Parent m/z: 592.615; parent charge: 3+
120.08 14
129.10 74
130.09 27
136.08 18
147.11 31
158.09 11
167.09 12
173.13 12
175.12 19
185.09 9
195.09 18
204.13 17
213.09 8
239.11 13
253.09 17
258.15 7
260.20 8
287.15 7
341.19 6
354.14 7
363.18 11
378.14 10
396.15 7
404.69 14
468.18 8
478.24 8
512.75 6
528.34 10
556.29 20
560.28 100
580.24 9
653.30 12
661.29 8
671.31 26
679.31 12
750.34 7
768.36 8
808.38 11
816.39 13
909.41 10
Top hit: (ac)-TDHTTVAVTHDGTGHGK
How sure: fairly high
Formula: C73H114N24O28
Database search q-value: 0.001
Residues whose order the peaks leave open: T1-H3, T4-A7, G12-G14
What each peak is: 129.10 -> y1-18; 130.09 -> y1-17; 147.11 -> y1; 204.13 -> y2; 341.19 -> y3; 354.14 -> int(DHT); 378.14 -> b3-18; 396.15 -> b3; 404.69 -> y8^2; 556.29 -> y6; 580.24 -> b5-18; 653.30 -> y7-18; 671.31 -> y7; 679.31 -> b6-18; 750.34 -> b7-18; 768.36 -> b7; 808.38 -> y8; 909.41 -> y9

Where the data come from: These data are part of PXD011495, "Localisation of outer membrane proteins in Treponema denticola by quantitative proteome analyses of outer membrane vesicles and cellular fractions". This one is from Treponema denticola ATCC 35405. Sample details: strain: ATCC 35405. The peptides come from proteins digested with trypsin. How were the spectra acquired? On Q Exactive, using HCD.